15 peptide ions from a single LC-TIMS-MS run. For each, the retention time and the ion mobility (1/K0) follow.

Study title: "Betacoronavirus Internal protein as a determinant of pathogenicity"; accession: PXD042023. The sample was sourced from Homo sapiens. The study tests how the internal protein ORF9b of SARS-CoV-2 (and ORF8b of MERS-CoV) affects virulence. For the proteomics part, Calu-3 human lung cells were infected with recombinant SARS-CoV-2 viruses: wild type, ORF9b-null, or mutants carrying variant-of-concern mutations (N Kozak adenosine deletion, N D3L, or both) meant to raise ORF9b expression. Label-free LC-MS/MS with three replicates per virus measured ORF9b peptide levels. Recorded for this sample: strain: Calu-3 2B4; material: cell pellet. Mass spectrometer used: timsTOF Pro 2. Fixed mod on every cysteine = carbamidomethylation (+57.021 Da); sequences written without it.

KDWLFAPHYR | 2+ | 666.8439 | 28.5 min | 0.945
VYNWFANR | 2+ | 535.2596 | 33.6 min | 0.855
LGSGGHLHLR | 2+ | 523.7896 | 11.4 min | 0.870
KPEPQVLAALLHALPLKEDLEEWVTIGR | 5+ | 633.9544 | 54.1 min | 0.903
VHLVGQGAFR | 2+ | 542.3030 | 20.4 min | 0.858
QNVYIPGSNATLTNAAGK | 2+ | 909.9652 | 32.6 min | 1.126
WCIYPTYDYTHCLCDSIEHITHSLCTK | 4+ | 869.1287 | 49.6 min | 1.008
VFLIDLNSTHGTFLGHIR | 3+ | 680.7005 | 43.7 min | 0.971
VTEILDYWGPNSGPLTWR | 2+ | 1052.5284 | 50.8 min | 1.185
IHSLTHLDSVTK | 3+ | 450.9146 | 17.6 min | 0.773
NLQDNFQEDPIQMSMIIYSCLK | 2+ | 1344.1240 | 54.3 min | 1.359
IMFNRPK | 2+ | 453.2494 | 14.7 min | 0.796
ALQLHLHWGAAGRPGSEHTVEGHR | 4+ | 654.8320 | 22.5 min | 0.925
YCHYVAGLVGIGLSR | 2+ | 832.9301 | 38.3 min | 1.085
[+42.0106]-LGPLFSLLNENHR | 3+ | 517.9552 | 42.9 min | 0.817